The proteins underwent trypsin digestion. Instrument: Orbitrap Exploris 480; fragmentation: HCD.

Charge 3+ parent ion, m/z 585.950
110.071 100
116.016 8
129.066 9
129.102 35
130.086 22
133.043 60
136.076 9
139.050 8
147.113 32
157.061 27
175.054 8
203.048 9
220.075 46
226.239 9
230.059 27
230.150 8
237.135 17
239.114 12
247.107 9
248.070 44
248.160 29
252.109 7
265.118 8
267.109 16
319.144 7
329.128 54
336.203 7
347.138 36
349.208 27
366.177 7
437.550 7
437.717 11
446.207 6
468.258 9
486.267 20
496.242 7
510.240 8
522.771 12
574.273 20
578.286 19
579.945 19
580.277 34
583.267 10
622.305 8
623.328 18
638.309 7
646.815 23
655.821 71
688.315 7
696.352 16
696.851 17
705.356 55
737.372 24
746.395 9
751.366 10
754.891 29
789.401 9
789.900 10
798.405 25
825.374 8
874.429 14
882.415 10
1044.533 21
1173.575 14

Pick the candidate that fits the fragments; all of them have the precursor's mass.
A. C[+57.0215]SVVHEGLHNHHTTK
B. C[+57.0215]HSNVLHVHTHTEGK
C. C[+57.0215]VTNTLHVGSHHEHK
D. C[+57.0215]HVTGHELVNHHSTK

The answer is A. Matched fragment ions of the b and y series: 21 for A, 2 for B, 2 for C and 5 for D.

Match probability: 99%
Annotation: immonium H (110.07); y1-H2O (129.10); y1-NH3 (130.09); a1 (133.04); y1 (147.11); a2 (220.08); b2-H2O (230.06); y2-H2O (230.15); VH internal (237.14); HT internal (239.11); b2 (248.07); y2 (248.16); HN internal (252.11); HE internal (267.11); a3 (319.14); b3-H2O (329.13); VVH internal (336.20); b3 (347.14); y3 (349.21); VHE internal (366.18); y7 2+ (437.72); b4 (446.21); y4-H2O (468.26); y4 (486.27); b9 2+ (510.24); y9 2+ (522.77); y10-H2O 2+ (578.29); parent-H2O 3+ (579.95); parent-NH3 3+ (580.28); b5 (583.27); y5 (623.33); y11-H2O 2+ (646.82); y11 2+ (655.82); y12-H2O 2+ (696.35); y12-H2O 2+ iso1 (696.85); y12 2+ (705.36); y6 (737.37); y13 2+ (754.89); y14-H2O 2+ (789.40); y14-NH3 2+ (789.90); y14 2+ (798.41); y7 (874.43); b8 (882.42); y9 (1044.53); y10 (1173.58)